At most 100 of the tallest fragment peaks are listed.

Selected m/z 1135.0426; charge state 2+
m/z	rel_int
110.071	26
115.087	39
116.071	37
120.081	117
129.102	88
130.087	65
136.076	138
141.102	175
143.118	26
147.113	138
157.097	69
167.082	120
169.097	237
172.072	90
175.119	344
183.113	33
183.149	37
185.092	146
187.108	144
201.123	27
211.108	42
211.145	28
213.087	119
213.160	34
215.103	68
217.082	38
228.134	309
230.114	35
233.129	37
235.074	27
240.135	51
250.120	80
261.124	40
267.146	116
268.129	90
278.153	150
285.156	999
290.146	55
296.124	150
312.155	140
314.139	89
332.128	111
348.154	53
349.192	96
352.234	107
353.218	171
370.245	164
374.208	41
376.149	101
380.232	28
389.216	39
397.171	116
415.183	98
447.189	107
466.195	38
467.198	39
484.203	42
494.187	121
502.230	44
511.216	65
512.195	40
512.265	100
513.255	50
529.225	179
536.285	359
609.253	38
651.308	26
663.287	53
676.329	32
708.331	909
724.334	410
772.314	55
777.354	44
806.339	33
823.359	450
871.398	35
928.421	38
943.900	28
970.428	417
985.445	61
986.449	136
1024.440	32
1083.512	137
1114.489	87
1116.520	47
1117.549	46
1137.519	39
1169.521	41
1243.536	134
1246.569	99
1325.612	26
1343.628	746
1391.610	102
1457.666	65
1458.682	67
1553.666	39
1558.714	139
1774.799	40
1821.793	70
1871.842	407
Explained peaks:
immonium F	120.081
immonium Y	136.076
int. PS-CO	157.097
int. PS-H2O	167.082
int. NG	172.072
y1+	175.119
int. LP-CO	183.149
int. PS	185.092
int. VD-CO	187.108
b2-NH3+	211.108
int. LP	211.145
int. VD	215.103
int. SE	217.082
b2+	228.134
int. PY-CO	233.129
int. PY	261.124
b3-H2O+	267.146
b3-NH3+	268.129
b3+	285.156
y2+	290.146
int. PYL	374.208
b4-H2O+	380.232
y3+	389.216
int. PSET	415.183
int. PSETN	529.225
y4+	536.285
y5+	651.308
y6+	708.331
y7-NH3+	806.339
y7+	823.359
y8+	970.428
y9+	1083.512
y10+	1246.569
y11-H2O+	1325.612
y11+	1343.628
y12+	1457.666
y13+	1558.714
y15+	1774.799
y16+	1871.842
What it could be:
* LNGLPSETNPYLFN[Deamidated]GDFVDR [99%]
Elemental formula: C102H149N25O34
Precursor error: +0.3 ppm
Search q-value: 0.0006
Neutral mass: 2268.071 Da
Order not fixed by the main ion series: L1-N2, S6-E7

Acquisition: Organisms in this study: Spodoptera frugiperda and Trichoplusia ni. Recorded for this sample: strain: Sf21; material: cells; extract: tryptic peptides, high pH reversed-phase prefractionated; method: MaxQuant Andromeda peak list, HCD FTMS. The peptides result from digestion with trypsin. Fragment peaks have been charge-reduced to 1+ wherever their charge could be determined.